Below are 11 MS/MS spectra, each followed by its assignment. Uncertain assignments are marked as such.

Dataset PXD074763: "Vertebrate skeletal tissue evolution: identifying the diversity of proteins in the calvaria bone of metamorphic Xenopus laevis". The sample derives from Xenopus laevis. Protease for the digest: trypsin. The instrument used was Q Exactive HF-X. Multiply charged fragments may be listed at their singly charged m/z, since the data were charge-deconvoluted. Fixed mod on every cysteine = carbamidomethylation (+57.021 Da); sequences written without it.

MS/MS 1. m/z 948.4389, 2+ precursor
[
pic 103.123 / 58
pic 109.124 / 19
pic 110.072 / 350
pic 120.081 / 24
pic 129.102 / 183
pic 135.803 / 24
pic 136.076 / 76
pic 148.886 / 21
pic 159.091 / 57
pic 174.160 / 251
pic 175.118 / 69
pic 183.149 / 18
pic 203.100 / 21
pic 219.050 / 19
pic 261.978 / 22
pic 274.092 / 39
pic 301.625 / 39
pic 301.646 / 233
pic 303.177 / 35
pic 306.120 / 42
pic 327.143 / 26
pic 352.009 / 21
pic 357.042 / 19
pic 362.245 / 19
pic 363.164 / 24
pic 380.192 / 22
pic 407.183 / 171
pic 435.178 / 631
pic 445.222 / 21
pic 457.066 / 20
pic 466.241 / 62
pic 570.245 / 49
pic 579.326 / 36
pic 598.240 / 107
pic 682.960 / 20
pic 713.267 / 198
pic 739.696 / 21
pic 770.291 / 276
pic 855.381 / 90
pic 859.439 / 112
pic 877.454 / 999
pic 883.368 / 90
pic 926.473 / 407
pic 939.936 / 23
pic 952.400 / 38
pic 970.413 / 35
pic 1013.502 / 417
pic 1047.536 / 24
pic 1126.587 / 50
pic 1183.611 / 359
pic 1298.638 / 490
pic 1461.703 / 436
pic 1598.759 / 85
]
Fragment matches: 110.07 is imm H | 136.08 is imm Y | 159.09 is imm W | 175.12 is y1 | 303.18 is y2 | 407.18 is a3 | 435.18 is b3 | 466.24 is y3 | 570.25 is a4 | 579.33 is y4 | 598.24 is b4 | 713.27 is b5 | 770.29 is b6 | 855.38 is a7 | 883.37 is b7 | 926.47 is y7 | 939.94 is p-NH3^2 | 952.40 is b8-H2O | 970.41 is b8 | 1013.50 is y8 | 1126.59 is y9 | 1183.61 is y10 | 1298.64 is y11 | 1461.70 is y12 | 1598.76 is y13
Matches:
1) [Gln->pyro-Glu]-QWHYDGLSPSYLYQR, 99%
Error: -0.3 ppm
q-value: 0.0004
Order not shown by the fragments: Q1-W2, P9-Y11

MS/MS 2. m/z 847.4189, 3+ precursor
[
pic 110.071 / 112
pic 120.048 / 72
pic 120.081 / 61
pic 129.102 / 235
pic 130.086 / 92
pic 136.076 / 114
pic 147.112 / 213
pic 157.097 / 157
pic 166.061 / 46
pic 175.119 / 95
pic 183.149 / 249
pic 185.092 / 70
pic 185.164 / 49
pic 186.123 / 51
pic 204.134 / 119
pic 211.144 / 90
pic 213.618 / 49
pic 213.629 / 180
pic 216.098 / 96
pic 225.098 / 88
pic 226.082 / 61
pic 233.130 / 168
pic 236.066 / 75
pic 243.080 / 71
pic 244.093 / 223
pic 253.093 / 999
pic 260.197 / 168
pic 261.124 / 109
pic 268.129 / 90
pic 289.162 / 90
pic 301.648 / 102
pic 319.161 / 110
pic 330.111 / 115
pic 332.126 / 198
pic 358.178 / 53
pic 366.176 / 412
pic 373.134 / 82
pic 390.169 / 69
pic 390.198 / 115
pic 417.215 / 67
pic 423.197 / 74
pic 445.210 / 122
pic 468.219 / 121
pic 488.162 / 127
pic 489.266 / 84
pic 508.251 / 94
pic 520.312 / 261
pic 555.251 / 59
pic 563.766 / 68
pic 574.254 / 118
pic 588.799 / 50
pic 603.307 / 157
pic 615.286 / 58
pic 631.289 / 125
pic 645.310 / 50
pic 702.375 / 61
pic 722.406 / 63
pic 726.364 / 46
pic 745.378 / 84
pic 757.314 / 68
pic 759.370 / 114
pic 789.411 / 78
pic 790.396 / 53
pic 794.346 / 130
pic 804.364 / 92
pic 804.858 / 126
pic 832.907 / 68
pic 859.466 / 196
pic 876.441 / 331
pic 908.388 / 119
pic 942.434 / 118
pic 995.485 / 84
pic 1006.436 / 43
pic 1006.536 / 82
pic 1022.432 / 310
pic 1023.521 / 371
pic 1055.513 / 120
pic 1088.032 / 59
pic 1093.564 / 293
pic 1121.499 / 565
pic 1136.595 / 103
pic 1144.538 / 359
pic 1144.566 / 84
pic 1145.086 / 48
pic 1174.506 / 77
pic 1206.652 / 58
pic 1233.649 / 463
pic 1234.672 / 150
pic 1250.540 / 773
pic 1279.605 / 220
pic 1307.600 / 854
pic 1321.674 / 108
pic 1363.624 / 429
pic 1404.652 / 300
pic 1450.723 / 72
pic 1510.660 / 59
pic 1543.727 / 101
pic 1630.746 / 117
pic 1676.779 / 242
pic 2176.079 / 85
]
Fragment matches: 110.07 is imm H | 120.08 is imm F | 129.10 is y1-H2O | 130.09 is y1-NH3 | 136.08 is imm Y | 147.11 is y1 | 183.15 is PI-CO internal | 186.12 is y2-H2O | 204.13 is y2 | 211.14 is PI internal | 225.10 is a2 | 233.13 is YP-CO internal | 244.09 is ADG internal | 253.09 is b2 | 261.12 is YP internal | 319.16 is y3 | 366.18 is b3 | 390.20 is y4 | 423.20 is b4 | 489.27 is y5 | 508.25 is b9^2 | 563.77 is b10-H2O^2 | 603.31 is y6 | 702.38 is y7 | 757.31 is PTHEEY internal | 759.37 is b13^2 | 789.41 is y8 | 832.91 is b14^2 | 876.44 is y9 | 995.49 is y18^2 | 1088.03 is y20^2 | 1136.60 is y11 | 1144.54 is b10 | 1233.65 is y12 | 1279.61 is a11 | 1307.60 is b11 | 1404.65 is b12
Matches:
1) DHLGKPTHEEYPIFSSVNVADGK, 99%
Error: +0.2 ppm
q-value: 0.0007
Order not shown by the fragments: D1-H2, P6-E9

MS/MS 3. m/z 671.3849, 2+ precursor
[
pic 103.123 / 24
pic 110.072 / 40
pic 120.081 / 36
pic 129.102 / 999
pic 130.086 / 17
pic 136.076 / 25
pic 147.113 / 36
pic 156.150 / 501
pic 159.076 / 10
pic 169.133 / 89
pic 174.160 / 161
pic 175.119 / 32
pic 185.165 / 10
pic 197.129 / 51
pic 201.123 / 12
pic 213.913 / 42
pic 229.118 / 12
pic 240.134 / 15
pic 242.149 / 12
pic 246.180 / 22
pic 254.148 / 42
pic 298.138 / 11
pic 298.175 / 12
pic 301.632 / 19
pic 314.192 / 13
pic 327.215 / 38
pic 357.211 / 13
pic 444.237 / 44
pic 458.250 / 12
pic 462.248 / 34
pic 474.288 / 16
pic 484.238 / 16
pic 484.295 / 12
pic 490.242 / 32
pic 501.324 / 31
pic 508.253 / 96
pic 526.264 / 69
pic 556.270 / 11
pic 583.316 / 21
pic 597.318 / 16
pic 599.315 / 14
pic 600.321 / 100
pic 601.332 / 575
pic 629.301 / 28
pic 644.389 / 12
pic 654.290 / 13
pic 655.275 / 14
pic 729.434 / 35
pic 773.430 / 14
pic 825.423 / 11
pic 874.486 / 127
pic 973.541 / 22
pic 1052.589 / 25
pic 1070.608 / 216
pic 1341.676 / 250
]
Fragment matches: 129.10 is y1-H2O | 130.09 is y1-NH3 | 147.11 is y1 | 159.08 is b2 | 246.18 is y2 | 254.15 is b3-H2O | 314.19 is y6-NH3^2 | 357.21 is y3-H2O | 474.29 is y4 | 644.39 is y6 | 773.43 is y7 | 874.49 is y8 | 973.54 is y9 | 1052.59 is y10-H2O | 1070.61 is y10
Matches:
1) ASIPVTEGIVEVK, 90%
Error: +0.1 ppm
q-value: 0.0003
Order not shown by the fragments: A1-S2, G8-I9, V10-E11

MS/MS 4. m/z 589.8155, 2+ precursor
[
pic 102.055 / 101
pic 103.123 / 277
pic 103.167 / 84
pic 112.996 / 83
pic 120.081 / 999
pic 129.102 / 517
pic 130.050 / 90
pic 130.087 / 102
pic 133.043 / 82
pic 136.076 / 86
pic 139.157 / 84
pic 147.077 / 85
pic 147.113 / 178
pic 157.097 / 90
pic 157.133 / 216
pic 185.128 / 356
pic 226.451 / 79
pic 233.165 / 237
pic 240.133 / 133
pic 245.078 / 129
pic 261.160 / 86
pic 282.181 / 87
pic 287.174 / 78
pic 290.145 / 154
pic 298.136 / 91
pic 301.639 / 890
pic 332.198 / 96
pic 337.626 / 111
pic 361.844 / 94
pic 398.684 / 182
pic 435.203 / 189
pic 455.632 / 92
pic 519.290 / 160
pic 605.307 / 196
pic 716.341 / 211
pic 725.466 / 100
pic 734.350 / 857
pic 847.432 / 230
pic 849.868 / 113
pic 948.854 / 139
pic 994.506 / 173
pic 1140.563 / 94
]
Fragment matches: 102.06 is imm E | 120.08 is imm F | 129.10 is y1-H2O | 130.09 is y1-NH3 | 133.04 is imm C(cam) | 147.11 is y1 | 157.13 is a2 | 185.13 is b2 | 233.17 is FI-CO internal | 261.16 is FI internal | 332.20 is b3 | 435.20 is y4 | 605.31 is y6 | 716.34 is y7-H2O | 734.35 is y7 | 847.43 is y8 | 994.51 is y9
Matches:
1) LAFIEAVCGAK, 99%
Error: -0.1 ppm
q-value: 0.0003
Organism: Xenopus laevis
Order not shown by the fragments: L1-A2, A6-V7, C8-A10

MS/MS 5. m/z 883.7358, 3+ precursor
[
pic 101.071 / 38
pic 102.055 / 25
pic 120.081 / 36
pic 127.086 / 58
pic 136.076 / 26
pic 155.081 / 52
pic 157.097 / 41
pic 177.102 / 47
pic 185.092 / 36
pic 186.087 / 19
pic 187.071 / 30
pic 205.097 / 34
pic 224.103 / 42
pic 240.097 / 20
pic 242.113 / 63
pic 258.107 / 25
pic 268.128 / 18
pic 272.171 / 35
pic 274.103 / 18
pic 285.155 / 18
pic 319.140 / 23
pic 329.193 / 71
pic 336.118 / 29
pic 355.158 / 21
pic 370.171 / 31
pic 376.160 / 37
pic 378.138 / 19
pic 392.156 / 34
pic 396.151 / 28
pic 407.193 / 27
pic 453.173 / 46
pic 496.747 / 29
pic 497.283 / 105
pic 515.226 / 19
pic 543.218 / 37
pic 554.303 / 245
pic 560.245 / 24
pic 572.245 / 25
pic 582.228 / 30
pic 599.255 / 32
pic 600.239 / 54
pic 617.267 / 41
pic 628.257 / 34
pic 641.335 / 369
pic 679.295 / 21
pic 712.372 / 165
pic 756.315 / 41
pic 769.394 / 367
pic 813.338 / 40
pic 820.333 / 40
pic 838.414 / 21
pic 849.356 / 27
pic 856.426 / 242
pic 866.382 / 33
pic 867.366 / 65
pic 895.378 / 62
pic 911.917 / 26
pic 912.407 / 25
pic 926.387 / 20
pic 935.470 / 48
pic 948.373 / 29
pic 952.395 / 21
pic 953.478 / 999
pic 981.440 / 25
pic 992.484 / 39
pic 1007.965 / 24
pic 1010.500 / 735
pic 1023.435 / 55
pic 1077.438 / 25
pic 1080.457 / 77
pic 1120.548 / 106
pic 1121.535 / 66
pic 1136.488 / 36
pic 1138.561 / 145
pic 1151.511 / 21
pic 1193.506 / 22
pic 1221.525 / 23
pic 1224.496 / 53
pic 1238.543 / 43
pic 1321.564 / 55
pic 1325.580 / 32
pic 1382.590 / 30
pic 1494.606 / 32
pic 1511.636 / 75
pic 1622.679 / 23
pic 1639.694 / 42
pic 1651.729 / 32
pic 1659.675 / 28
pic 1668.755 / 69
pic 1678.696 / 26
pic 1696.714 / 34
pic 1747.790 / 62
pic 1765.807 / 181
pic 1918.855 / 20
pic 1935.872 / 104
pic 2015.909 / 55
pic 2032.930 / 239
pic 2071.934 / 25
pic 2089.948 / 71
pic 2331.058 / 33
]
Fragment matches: 101.07 is a1 | 102.06 is imm E | 186.09 is b2 | 240.10 is y4^2 | 285.16 is GNL internal | 355.16 is APEG internal | 560.25 is y5-H2O | 838.41 is b9-H2O | 856.43 is b9 | 935.47 is b10-H2O | 953.48 is b10 | 981.44 is y19-H2O^2 | 1121.54 is b12-H2O | 1136.49 is y10-H2O | 1678.70 is y16-H2O | 1696.71 is y16 | 2071.93 is b21 | 2331.06 is b23
Matches:
1) QGISGNLDAPEGGLDAM[Oxidation]MQVAVCGDK, 30%
2) QGISGNLDAPEGGLDAMM[Oxidation]QVAVCGDK, 30%

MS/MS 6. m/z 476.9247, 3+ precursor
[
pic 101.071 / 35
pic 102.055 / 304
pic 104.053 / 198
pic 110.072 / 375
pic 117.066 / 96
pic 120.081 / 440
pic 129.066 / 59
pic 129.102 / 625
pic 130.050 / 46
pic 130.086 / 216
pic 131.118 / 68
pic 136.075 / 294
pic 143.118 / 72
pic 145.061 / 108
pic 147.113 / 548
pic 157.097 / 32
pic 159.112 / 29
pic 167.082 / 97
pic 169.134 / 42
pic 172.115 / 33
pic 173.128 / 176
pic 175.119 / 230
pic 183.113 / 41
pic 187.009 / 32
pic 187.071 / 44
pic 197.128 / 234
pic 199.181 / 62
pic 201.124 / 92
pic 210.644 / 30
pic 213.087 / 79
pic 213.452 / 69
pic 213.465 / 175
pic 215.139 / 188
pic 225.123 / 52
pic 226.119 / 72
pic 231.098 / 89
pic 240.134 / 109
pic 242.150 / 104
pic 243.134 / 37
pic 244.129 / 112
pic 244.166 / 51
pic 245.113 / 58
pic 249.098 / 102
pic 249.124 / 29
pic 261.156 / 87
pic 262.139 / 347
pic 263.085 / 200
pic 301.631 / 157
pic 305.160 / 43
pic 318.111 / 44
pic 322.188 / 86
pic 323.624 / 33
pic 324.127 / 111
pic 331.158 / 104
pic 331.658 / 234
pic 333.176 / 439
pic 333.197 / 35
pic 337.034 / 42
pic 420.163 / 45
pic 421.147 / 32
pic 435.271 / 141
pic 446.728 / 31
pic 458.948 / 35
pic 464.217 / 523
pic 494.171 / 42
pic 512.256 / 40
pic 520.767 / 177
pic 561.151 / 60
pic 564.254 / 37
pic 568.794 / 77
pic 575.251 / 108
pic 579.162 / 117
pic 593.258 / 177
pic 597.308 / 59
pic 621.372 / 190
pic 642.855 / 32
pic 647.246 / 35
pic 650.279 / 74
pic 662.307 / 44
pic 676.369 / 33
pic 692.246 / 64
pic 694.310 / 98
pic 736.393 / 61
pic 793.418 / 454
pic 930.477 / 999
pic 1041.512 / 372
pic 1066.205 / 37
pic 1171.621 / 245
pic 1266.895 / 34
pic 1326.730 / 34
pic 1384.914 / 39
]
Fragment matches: 101.07 is imm Q | 110.07 is imm H | 117.07 is a2 | 120.08 is imm F | 145.06 is b2 | 175.12 is y1 | 240.13 is b3-H2O | 305.16 is y2-NH3 | 322.19 is y2 | 435.27 is y3 | 520.77 is y9-H2O^2 | 621.37 is y5 | 642.86 is y11^2 | 736.39 is y6 | 793.42 is y7 | 930.48 is y8 | 1041.51 is y9-NH3 | 1171.62 is y10
Matches:
1) GSILQHGDSVLFR, 99%
Error: +0.1 ppm
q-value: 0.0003
Organism: Xenopus laevis
Order not shown by the fragments: G1-S2, L4-Q5, S9-V10

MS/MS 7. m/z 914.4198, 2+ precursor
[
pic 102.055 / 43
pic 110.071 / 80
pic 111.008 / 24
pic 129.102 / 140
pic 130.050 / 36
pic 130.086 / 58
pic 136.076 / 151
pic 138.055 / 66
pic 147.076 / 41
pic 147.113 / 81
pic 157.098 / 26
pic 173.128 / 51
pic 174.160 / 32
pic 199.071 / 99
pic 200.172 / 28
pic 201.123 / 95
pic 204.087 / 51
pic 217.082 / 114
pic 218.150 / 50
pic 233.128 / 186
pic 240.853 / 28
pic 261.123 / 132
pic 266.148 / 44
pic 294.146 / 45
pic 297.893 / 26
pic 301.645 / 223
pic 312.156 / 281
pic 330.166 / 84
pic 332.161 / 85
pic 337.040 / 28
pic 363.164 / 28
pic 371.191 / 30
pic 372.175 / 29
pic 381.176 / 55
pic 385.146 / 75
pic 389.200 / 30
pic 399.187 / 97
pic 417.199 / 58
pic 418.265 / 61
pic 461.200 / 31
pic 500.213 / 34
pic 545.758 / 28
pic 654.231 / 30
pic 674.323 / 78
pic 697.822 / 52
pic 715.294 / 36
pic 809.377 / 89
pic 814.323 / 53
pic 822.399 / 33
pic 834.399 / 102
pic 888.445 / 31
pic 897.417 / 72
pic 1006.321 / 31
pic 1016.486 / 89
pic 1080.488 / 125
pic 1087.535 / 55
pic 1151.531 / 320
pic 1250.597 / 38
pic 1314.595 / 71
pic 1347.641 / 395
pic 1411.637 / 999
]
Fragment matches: 102.06 is a1 | 129.10 is y1-H2O | 130.09 is y1-NH3 | 136.08 is imm Y | 147.11 is y1 | 199.07 is b2-H2O | 201.12 is y2-NH3 | 217.08 is b2 | 218.15 is y2 | 233.13 is PY-CO internal | 261.12 is PY internal | 312.16 is b3-H2O | 330.17 is b3 | 332.16 is PYA internal | 389.20 is a4 | 399.19 is b4-H2O | 417.20 is b4 | 418.27 is y4 | 461.20 is PYAE internal | 697.82 is y12-NH3^2 | 822.40 is y7 | 1016.49 is y9-CH4SO | 1080.49 is y9 | 1087.54 is y10-CH4SO | 1151.53 is y10 | 1250.60 is y11-CH4SO | 1314.60 is y11 | 1347.64 is y12-CH4SO | 1411.64 is y12
Matches:
1) ESLSPYAEEM[Oxidation]QESLAK, 99%
Error: +0.3 ppm
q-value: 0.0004
Order not shown by the fragments: E1-S2, M10-E12, S13-L14

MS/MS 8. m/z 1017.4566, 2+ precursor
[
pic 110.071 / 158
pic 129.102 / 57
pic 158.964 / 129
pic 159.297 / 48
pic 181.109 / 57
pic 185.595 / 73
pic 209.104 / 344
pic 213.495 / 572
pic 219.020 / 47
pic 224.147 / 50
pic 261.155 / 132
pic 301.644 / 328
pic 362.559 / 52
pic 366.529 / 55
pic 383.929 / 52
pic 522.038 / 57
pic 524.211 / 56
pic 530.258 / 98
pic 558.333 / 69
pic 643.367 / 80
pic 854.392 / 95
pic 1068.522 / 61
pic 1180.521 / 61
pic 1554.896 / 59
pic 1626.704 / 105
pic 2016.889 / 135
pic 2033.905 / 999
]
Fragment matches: 110.07 is imm H | 129.10 is y1-H2O | 181.11 is a2 | 209.10 is b2 | 261.16 is y2 | 524.21 is b5 | 854.39 is y7 | 1068.52 is y9 | 1180.52 is b11 | 1626.70 is b15 | 2033.91 is p
Matches:
1) HAGEEGQQETLTSEEFNK, 90%
Error: +0.6 ppm
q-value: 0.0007
Organism: Xenopus laevis
Order not shown by the fragments: H1-A2, G3-E5, G6-E9, T10-L11, T12-E15, N17-K18

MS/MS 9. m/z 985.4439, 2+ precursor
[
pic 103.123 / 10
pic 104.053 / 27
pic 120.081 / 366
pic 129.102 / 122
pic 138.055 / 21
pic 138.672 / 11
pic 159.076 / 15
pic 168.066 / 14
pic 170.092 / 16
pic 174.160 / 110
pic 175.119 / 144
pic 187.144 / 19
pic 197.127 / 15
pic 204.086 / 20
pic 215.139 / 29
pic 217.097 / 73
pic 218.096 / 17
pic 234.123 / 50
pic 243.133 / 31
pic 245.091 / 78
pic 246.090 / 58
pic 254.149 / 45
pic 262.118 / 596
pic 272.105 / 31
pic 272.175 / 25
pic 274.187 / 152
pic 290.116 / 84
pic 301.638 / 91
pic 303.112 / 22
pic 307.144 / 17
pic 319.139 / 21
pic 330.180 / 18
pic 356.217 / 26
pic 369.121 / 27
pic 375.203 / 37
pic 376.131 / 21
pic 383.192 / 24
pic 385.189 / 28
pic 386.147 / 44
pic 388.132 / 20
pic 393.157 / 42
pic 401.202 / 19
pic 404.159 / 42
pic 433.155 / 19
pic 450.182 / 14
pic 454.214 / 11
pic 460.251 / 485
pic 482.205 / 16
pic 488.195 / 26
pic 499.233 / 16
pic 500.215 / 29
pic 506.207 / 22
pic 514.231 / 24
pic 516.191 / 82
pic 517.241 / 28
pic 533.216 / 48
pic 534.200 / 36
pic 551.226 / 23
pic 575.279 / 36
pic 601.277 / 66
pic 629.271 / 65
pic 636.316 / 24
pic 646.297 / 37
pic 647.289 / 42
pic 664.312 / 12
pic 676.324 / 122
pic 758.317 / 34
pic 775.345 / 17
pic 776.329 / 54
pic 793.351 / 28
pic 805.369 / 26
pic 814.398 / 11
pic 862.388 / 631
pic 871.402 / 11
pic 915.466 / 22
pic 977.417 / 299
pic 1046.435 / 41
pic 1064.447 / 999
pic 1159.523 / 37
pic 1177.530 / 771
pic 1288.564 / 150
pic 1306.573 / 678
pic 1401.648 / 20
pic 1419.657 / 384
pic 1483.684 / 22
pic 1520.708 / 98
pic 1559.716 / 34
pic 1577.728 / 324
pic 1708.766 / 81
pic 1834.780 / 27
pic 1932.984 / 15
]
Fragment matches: 104.05 is imm M | 120.08 is imm F | 159.08 is GT internal | 175.12 is y1 | 187.14 is TL-CO internal | 197.13 is TL-H2O internal | 215.14 is TL internal | 218.10 is NM-CO internal | 234.12 is a2 | 243.13 is LE internal | 245.09 is b2-NH3 | 246.09 is NM internal | 262.12 is b2 | 272.11 is MGT-H2O internal | 274.19 is y2 | 290.12 is MGT internal | 303.11 is NMG internal | 356.22 is LEL internal | 376.13 is b3-NH3 | 393.16 is b3 | 401.20 is GTLE internal | 404.16 is NMGT internal | 433.16 is b4-NH3 | 450.18 is b4 | 460.25 is y4 | 533.22 is b5-H2O | 534.20 is b5-NH3 | 551.23 is b5 | 575.28 is y5 | 636.32 is a6 | 646.30 is b6-H2O | 647.29 is b6-NH3 | 664.31 is b6 | 676.32 is y6 | 775.35 is b7-H2O | 776.33 is b7-NH3 | 793.35 is b7 | 805.37 is y7 | 862.39 is y8 | 977.42 is y9 | 1046.44 is y10-H2O | 1064.45 is y10 | 1159.52 is y11-H2O | 1177.53 is y11 | 1288.56 is y12-H2O | 1306.57 is y12 | 1401.65 is y13-H2O | 1419.66 is y13 | 1520.71 is y14 | 1559.72 is y15-H2O | 1577.73 is y15 | 1708.77 is y16
Matches:
1) FNMGTLELSDGETDGEVR, 99%
Error: -0.1 ppm
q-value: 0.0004
Order not shown by the fragments: F1-N2, G15-E16

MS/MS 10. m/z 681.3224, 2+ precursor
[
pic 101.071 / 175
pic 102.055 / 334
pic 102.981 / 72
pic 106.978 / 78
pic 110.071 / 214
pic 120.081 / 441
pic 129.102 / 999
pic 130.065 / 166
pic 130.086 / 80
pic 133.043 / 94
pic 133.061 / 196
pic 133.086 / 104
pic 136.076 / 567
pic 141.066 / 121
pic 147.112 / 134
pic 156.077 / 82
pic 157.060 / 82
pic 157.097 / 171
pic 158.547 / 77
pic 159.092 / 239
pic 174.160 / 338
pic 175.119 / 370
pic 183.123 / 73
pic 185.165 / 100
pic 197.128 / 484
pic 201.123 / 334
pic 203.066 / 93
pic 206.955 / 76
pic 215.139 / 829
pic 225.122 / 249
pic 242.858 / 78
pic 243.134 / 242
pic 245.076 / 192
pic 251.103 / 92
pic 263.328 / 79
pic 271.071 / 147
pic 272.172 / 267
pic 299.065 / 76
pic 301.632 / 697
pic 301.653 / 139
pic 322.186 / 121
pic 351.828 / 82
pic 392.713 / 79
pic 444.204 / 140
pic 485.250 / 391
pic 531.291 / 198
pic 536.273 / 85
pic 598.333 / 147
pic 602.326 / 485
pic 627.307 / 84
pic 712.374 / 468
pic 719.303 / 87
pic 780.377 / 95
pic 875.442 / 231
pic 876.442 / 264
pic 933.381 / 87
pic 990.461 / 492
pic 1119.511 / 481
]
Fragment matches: 102.06 is a1 | 120.08 is imm F | 136.08 is imm Y | 175.12 is y1 | 215.14 is a2 | 225.12 is b2-H2O | 243.13 is b2 | 245.08 is ED internal | 322.19 is y2 | 485.25 is y3 | 598.33 is y4 | 712.37 is y5 | 875.44 is y6 | 990.46 is y7 | 1119.51 is y8
Matches:
1) ELEDYNIYFR, 99%
Error: +0.2 ppm
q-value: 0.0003
Order not shown by the fragments: E1-L2

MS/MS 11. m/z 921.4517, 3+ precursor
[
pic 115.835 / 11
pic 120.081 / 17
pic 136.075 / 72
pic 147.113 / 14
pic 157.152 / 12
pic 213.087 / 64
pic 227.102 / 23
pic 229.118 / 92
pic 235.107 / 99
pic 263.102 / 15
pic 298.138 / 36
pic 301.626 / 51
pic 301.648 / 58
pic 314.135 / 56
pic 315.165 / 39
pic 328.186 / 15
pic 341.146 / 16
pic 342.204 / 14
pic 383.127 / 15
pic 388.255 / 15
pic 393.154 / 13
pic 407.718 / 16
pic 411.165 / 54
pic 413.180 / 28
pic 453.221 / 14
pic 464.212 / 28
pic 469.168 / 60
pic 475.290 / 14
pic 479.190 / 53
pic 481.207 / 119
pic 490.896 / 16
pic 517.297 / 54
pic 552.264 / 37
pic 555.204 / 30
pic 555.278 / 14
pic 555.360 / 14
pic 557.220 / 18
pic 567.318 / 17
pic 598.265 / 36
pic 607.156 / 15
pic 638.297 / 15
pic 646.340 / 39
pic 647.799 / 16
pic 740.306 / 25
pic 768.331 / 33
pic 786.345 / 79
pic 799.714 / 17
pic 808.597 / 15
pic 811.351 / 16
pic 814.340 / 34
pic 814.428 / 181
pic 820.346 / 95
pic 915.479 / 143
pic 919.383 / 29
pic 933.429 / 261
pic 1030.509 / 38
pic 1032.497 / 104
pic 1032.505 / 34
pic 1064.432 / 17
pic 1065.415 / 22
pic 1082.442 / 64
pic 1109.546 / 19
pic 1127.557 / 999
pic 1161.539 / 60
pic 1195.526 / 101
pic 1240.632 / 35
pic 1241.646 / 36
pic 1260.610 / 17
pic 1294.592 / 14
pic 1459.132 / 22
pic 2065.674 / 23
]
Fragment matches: 120.08 is imm F | 136.08 is imm Y | 147.11 is y1 | 213.09 is PD internal | 227.10 is PE internal | 229.12 is VE internal | 235.11 is a2 | 263.10 is b2 | 298.14 is PAE internal | 314.14 is PDT internal | 328.19 is VEV internal | 341.15 is PEN internal | 342.20 is IVE internal | 388.26 is y4 | 407.72 is y8^2 | 517.30 is y5 | 555.28 is y11-H2O^2 | 646.34 is y6 | 814.43 is y8 | 915.48 is y9 | 919.38 is b9 | 1030.51 is y10 | 1064.43 is b10-H2O | 1065.42 is b10-NH3 | 1082.44 is b10 | 1109.55 is y11-H2O | 1127.56 is y11 | 1195.53 is b11 | 1240.63 is y12 | 1241.65 is y12 isotope | 1294.59 is b12
Matches:
1) DFPENTSGAYIVEVLPDTPAEEAGLK, 99%
Error: -0.1 ppm
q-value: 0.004
Order not shown by the fragments: D1-F2, P3-A9, E13-V14, P19-A20, A23-L25